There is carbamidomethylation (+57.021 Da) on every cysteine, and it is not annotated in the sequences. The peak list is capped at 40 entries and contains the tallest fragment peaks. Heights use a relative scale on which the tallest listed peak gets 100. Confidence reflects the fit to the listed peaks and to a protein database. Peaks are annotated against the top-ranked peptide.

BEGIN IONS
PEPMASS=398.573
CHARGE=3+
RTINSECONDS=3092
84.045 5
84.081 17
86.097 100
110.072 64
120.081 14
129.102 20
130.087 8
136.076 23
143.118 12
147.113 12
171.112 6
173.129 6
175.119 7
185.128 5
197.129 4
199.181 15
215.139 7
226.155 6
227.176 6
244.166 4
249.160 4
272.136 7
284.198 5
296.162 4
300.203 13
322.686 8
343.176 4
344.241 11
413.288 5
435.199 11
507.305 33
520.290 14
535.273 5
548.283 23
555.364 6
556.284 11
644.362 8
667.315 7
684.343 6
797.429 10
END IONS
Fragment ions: {"147.113": "y(1)", "556.284": "y(5)", "684.343": "y(6)", "797.429": "y(7)", "227.176": "b(2)", "129.102": "y(1)-H2O", "130.087": "y(1)-NH3", "667.315": "y(6)-NH3", "199.181": "a(2)", "143.118": "internal AV-CO", "171.112": "internal AV", "185.128": "internal LA", "284.198": "internal LAV", "84.045": "Q-NH3 immonium", "84.081": "K-NH3 immonium", "86.097": "L/I immonium", "110.072": "H immonium"}
Putative peptide: ILAVIQGSHQK (99%)
Molecular formula: C53H92N16O15
Cleavages seen: 5 of 10
Source protein: Pseudouridylate synthase TRUB2, mitochondrial (TRUB2, O95900)

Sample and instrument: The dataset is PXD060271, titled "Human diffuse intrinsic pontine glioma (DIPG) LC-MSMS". The sample analysed here came from Homo sapiens. Conditions of this sample: material: cells; extract: anti-Flag immunoprecipitation. Proteins were cut into peptides with trypsin. Acquired on Q Exactive HF with HCD.